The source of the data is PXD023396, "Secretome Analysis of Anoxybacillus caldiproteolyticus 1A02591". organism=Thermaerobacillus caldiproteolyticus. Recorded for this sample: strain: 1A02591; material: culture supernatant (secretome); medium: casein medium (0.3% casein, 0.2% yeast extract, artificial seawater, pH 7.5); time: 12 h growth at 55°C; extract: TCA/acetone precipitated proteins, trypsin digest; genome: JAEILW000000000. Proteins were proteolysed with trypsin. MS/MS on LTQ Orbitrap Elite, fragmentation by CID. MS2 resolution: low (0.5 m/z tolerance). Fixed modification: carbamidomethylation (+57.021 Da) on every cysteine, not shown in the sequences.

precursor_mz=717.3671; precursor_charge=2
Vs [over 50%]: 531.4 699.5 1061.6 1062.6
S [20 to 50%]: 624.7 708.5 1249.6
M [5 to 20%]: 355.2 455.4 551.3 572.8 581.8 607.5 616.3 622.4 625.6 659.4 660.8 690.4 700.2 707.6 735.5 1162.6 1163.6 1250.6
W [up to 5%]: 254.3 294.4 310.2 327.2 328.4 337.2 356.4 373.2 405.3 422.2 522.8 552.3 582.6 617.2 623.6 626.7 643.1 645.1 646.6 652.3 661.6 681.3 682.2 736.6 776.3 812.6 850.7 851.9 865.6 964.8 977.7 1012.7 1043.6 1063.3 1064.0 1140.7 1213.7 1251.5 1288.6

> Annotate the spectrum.
* 422.2 = y3 +QFK
* 551.3 = y4 +E
* 622.4 = y5 +A
* 735.5 = y6 +L
* 1061.6 = y9 +PND
* 531.4 = y9 2+
* 1162.6 = y10 +T
* 581.8 = y10 2+
* 1249.6 = y11 +S
* 660.8 = y12 2+ +A
* 373.2 = b4
* 699.5 = b7 +PND
* 1140.7 = b11
* 405.3 = y3-NH3
* 1043.6 = y9-H2O
* 616.3 = y11-H2O 2+
* 254.3 = b3-H2O
* 355.2 = b4-H2O
* 681.3 = b7-H2O
* 865.6 = b9-H2O
* 708.5 = precursor-H2O 2+
* 552.3 = y4 iso1
* 736.6 = y6 iso1
* 1062.6 = y9 iso1
* 1163.6 = y10 iso1
* 1250.6 = y11 iso1

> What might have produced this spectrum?
IASTPNDLAEQFK [99%]

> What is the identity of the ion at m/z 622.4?
m/z 622.4 is due to y5, that is, the last 5 residues (AEQFK), charge 1+.

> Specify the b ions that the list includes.
b4, b7 and b11.